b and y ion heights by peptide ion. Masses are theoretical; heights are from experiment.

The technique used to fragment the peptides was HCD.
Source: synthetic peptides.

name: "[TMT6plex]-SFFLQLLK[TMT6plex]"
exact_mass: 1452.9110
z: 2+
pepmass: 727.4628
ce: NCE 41
productMz: [317.20, 376.28, 464.27, 489.36, 602.44, 611.34, 724.42, 730.50, 843.59, 852.48, 965.57, 990.65, 1078.65, 1137.72]
h: [68, 84, 75, 56, 44, 100, 62, 29, 23, 88, 32, 12, 11, 7]
assignment: ["b1", "y1", "b2", "y2", "y3", "b3", "b4", "y4", "y5", "b5", "b6", "y6", "b7", "y7"]

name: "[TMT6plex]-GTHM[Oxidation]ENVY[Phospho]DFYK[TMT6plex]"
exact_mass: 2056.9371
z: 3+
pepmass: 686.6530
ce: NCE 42
productMz: [263.15, 287.19, 336.67, 376.28, 388.24, 401.19, 458.21, 507.75, 525.30, 539.34, 672.33, 686.41, 686.78, 801.43, 915.42, 1044.46, 1143.53, 1257.58]
h: [98, 10, 57, 95, 47, 41, 46, 7, 100, 68, 4, 50, 1, 29, 2, 14, 2, 1]
assignment: ["b3^2+", "b1", "b4^2+", "y1", "b2", "b5^2+", "b6^2+", "b7^2+", "b3", "y2", "b4", "y3", "b9^2+", "y4", "b6", "y5", "y6", "y7"]

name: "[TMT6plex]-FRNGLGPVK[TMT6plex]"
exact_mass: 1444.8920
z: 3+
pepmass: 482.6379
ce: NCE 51
productMz: [267.17, 324.19, 352.71, 376.28, 377.24, 400.27, 409.25, 437.76, 475.34, 486.28, 533.34, 572.40, 629.42, 647.38, 704.40, 817.49, 874.51]
h: [20, 9, 15, 100, 38, 6, 5, 10, 60, 7, 9, 16, 28, 9, 10, 7, 14]
assignment: ["b2^2+", "b3^2+", "b4^2+", "y1", "b1", "y6^2+", "b5^2+", "b6^2+", "y2", "b7^2+", "b2", "y3", "y4", "b3", "b4", "b5", "b6"]

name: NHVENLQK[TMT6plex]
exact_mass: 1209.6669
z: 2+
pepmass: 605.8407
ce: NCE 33
productMz: [252.11, 351.18, 376.28, 480.22, 504.33, 548.82, 617.42, 731.46, 860.50, 959.57]
h: [100, 47, 30, 15, 28, 13, 18, 30, 73, 71]
assignment: ["b2", "b3", "y1", "b4", "y2", "y7^2+", "y3", "y4", "y5", "y6"]

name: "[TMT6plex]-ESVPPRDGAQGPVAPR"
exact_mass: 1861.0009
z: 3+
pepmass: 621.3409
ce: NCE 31
productMz: [175.12, 272.17, 343.21, 359.21, 446.24, 448.26, 505.78, 539.33, 545.31, 596.35, 633.84, 659.35, 662.35, 708.89, 710.87, 724.41, 752.40, 760.41, 795.93, 844.45, 852.47, 967.50]
h: [35, 17, 5, 18, 11, 18, 100, 11, 59, 24, 9, 32, 36, 8, 5, 8, 32, 38, 68, 14, 82, 23]
assignment: ["y1", "y2", "y3", "b1", "b2", "b6^2+", "b7^2+", "y5", "b3", "y6", "b10^2+", "y13^2+", "b11^2+", "y14^2+", "b12^2+", "y7", "y15^2+", "b13^2+", "b14^2+", "b15^2+", "y9", "y10"]

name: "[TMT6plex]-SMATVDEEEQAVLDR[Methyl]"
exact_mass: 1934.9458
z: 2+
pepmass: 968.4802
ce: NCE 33
productMz: [189.13, 304.16, 317.20, 417.25, 448.24, 516.31, 519.28, 587.35, 620.33, 715.41, 719.40, 834.42, 844.45, 963.47, 973.49, 1092.51, 1102.54, 1217.56, 1221.55, 1316.63, 1349.61, 1417.68, 1420.65, 1488.72, 1519.71, 1619.76, 1747.83]
h: [100, 8, 35, 9, 34, 6, 38, 6, 28, 13, 26, 51, 13, 21, 13, 15, 25, 21, 17, 12, 7, 11, 9, 14, 6, 7, 11]
assignment: ["y1", "y2", "b1", "y3", "b2", "y4", "b3", "y5", "b4", "y6", "b5", "b6", "y7", "b7", "y8", "b8", "y9", "y10", "b9", "y11", "b10", "y12", "b11", "y13", "b12", "y14", "b14"]

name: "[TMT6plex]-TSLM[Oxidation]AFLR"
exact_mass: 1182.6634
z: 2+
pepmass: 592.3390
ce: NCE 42
productMz: [175.12, 288.20, 331.22, 418.25, 435.27, 506.31, 531.33, 678.37, 749.41, 766.43, 853.46, 896.47]
h: [100, 9, 21, 39, 8, 22, 46, 16, 18, 1, 2, 5]
assignment: ["y1", "y2", "b1", "b2", "y3", "y4", "b3", "b4", "b5", "y6", "y7", "b6"]

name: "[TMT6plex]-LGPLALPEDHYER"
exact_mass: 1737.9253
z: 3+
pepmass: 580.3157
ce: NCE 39
productMz: [175.12, 302.65, 304.16, 343.25, 360.16, 400.28, 424.68, 467.22, 473.21, 497.33, 529.75, 604.28, 610.41, 681.45, 719.31, 794.53, 848.35, 945.41, 1058.49, 1129.53]
h: [17, 6, 5, 15, 5, 55, 3, 12, 37, 4, 1, 54, 83, 100, 19, 12, 15, 59, 2, 2]
assignment: ["y1", "y4^2+", "y2", "b1", "y5^2+", "b2", "y6^2+", "y3", "y7^2+", "b3", "y8^2+", "y4", "b4", "b5", "y5", "b6", "y6", "y7", "y8", "y9"]

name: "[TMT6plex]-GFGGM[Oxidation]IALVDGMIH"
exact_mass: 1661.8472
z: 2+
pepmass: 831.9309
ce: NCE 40
productMz: [156.08, 269.16, 287.19, 434.26, 457.22, 491.28, 548.30, 572.25, 695.34, 808.42, 879.46, 992.54, 1206.64, 1263.66]
h: [100, 15, 5, 5, 3, 4, 13, 2, 26, 9, 16, 6, 1, 1]
assignment: ["y1", "y2", "b1", "b2", "y4", "b3", "b4", "y5", "b5", "b6", "b7", "b8", "b10", "b11"]